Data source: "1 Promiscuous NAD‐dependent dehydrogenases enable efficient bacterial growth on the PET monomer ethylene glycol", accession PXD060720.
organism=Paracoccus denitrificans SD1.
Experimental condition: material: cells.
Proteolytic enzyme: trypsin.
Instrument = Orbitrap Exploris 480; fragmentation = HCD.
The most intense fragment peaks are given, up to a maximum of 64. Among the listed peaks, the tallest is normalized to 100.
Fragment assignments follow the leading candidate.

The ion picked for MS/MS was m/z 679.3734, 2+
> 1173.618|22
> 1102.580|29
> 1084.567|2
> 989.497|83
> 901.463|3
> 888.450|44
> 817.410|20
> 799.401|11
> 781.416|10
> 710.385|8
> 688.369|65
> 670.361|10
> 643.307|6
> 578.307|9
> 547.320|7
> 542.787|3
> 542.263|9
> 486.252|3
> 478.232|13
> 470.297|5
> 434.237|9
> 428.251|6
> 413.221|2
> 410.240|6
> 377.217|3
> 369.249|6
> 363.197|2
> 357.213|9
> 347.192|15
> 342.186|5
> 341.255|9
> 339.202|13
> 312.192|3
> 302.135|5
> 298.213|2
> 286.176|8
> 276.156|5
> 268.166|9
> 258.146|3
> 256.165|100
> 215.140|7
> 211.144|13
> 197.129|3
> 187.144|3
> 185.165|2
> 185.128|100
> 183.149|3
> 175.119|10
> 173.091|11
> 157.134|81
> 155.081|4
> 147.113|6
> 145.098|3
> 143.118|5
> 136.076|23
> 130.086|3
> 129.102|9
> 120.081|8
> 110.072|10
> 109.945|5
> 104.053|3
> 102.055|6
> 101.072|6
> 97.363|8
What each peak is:
y(1)	147.113
y(2)	276.156
y(3)	347.192
y(4)	478.232
y(6)	688.369
y(7)	817.410
y(8)	888.450
y(9)	989.497
y(10)	1102.580
y(11)	1173.618
b(2)	185.128
b(3)	256.165
b(4)	369.249
b(5)	470.297
y(1)-H2O	129.102
y(1)-NH3	130.086
y(2)-H2O	258.146
y(7)-H2O	799.401
y(10)-H2O	1084.567
y(10)-H2O++	542.787
y(11)-H2O++	578.307
a(2)	157.134
a(4)	341.255
prec-H2O++	670.361
TA-CO internal	145.098
TA-H2O internal	155.081
TA internal	173.091
PL-CO internal	183.149
LT-CO internal	187.144
LT-H2O internal	197.129
PL internal	211.144
LT internal	215.140
ALT-H2O internal	268.166
ALT internal	286.176
LAL internal	298.213
TAE internal	302.135
PLM internal	342.186
ALTA internal	357.213
PLMA internal	413.221
PLMAE internal	542.263
imm(E)	102.055
imm(M)	104.053
Best hit: ALALTAEPLMAEK
Chance of being right: 99%
Also possible: n/a
Modifications: none
Elemental formula: C60H104N14O19S
Monoisotopic mass: 1356.7323 Da
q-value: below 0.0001
Organism: Paracoccus denitrificans
Measured neutral mass: 1356.732 Da
Stretches of unproven order: A1-L2, P8-L9